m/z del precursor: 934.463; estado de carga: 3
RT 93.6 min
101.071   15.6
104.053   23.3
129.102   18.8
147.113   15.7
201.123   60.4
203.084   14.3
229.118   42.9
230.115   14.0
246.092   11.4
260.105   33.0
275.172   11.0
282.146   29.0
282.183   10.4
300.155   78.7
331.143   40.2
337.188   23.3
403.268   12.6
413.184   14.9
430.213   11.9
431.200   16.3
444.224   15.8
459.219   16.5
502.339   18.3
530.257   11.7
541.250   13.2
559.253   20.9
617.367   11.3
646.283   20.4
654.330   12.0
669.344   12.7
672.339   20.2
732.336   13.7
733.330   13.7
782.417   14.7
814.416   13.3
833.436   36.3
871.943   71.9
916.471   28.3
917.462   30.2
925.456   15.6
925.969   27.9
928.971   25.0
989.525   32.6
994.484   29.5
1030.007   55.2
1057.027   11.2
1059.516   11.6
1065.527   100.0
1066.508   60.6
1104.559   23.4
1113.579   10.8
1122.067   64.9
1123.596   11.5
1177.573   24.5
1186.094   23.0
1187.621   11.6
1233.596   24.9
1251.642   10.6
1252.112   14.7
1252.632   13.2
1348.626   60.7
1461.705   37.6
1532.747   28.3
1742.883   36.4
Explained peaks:
m/z 147.113: y1 +K
m/z 275.172: y2 +Q
m/z 403.268: y3 +K
m/z 502.339: y4 +V
m/z 617.367: y5 +D
m/z 833.436: y7 +SE
m/z 989.525: y9 +GV
m/z 1104.559: y10 +D
m/z 1233.596: y11 +E
m/z 1348.626: y12 +D
m/z 1461.705: y13 +I
m/z 1532.747: y14 +A
m/z 1742.883: y16 +PL
m/z 871.943: y16^2
m/z 928.971: y17^2 +N
m/z 994.484: y18^2 +M
m/z 1030.007: y19^2 +A
m/z 1065.527: y20^2 +A
m/z 1122.067: y21^2 +I
m/z 1186.094: y22^2 +Q
m/z 229.118: b2 +EV
m/z 300.155: b3 +A
m/z 431.200: b4 +M
m/z 559.253: b5 +Q
m/z 672.339: b6 +I
m/z 814.416: b8 +AA
m/z 129.102: y1-H2O
m/z 1177.573: y22-NH3^2
m/z 282.146: b3-H2O
m/z 413.184: b4-H2O
m/z 541.250: b5-H2O
m/z 654.330: b6-H2O
m/z 1251.642: b12-H2O
m/z 201.123: a2
m/z 203.084: int AM
m/z 246.092: int MN
m/z 260.105: int MQ
m/z 282.183: int PLA
m/z 331.143: int AMQ
m/z 430.213: int VAMQ
m/z 101.071: immonium Q
m/z 104.053: immonium M
Top hit: EVAMQIAAMNPLAIDEDGVSEDVKQK
Confidence in the match: 0.99
Explained intensity: 76%; Backbone bonds with an ion: 21 of 25; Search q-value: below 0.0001; Organism: Bacteroides intestinalis; Precursor neutral mass: 2800.367 Da

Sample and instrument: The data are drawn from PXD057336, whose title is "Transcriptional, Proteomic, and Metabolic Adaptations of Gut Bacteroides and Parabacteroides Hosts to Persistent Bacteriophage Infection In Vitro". Proteolysis was carried out with trypsin. Fragmentation was carried out by HCD, with Orbitrap Exploris 480 as the instrument.